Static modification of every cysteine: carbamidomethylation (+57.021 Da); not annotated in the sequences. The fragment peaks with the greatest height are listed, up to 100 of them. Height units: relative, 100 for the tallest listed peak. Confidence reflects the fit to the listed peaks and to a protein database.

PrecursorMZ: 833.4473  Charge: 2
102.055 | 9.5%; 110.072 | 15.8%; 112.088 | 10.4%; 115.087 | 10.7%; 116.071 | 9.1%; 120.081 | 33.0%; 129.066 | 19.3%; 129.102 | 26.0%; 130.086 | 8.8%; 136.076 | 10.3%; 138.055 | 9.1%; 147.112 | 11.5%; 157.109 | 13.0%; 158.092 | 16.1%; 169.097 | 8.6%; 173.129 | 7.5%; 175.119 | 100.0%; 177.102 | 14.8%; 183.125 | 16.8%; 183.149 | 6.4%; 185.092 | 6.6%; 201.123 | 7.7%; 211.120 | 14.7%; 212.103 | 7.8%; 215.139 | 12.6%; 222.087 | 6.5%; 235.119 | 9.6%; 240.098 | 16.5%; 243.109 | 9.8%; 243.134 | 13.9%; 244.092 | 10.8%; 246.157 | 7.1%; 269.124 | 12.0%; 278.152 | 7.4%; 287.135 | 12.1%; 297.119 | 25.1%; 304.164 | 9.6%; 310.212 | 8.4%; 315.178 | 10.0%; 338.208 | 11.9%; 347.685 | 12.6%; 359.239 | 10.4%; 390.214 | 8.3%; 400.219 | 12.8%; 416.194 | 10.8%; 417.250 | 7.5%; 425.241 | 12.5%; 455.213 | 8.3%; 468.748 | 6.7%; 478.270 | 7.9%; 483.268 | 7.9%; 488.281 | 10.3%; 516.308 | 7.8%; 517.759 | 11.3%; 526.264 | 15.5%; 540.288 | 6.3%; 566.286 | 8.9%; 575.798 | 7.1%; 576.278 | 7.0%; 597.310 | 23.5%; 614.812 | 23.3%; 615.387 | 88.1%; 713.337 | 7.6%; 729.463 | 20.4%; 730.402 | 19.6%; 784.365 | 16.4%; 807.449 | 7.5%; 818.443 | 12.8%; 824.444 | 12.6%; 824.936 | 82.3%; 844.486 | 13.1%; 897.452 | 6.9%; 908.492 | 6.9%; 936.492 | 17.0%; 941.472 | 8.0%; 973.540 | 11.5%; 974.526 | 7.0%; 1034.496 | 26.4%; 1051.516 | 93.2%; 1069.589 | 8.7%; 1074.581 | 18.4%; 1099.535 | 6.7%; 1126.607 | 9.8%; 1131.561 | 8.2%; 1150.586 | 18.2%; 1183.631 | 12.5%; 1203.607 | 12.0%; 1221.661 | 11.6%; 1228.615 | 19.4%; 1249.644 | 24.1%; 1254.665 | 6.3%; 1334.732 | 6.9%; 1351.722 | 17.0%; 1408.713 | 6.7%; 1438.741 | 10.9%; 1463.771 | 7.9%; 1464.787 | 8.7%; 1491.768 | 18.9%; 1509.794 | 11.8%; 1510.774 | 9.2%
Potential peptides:
1. RASPAGGPLEDVVIER (prob. 99%)
Molecular formula: C71H120N22O24 | Monoisotopic mass: 1664.8846 Da | Share of listed intensity explained: 58% | Backbone bonds with an ion: 15 of 15 | Protein: Peptidyl-prolyl cis-trans isomerase FKBP10 (FKBP10, Q96AY3) | Neutral mass: 1664.880 Da
Peak assignments: imm. E at 102.06; imm. R-NH3 at 112.09; internal AG at 129.07; y1-H2O at 157.11; y1-NH3 at 158.09; internal PA at 169.10; y1 at 175.12; internal SP at 185.09; b2-NH3 at 211.12; internal GGP at 212.10; internal LE-CO at 215.14; internal LE at 243.13; y2-NH3 at 287.14; y2 at 304.16; b3 at 315.18; b8++ at 347.69; y3-NH3 at 400.22; y3 at 417.25; internal PLED at 455.21; b10++ at 468.75; b5 at 483.27; y4 at 516.31; b11++ at 526.26; b6 at 540.29; b12++ at 575.80; b7 at 597.31; y5 at 615.39; y6 at 730.40; b9 at 807.45; p-H2O++ at 824.44; p-NH3++ at 824.94; a10 at 908.49; b10 at 936.49; b11-NH3 at 1034.50; b11 at 1051.52; y9 at 1069.59; y10 at 1126.61; b12 at 1150.59; y11 at 1183.63; a13 at 1221.66; b13 at 1249.64; y12 at 1254.67; y13 at 1351.72; y14 at 1438.74; b15 at 1491.77; y15 at 1509.79

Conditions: Source organism: Homo sapiens. Experimental condition: material: primary fibroblasts; treatment: interleukin 1-beta; extract: cytoplasmic fraction; method: Q Exactive, data-dependent, label-free. The technique used to fragment the peptides was HCD.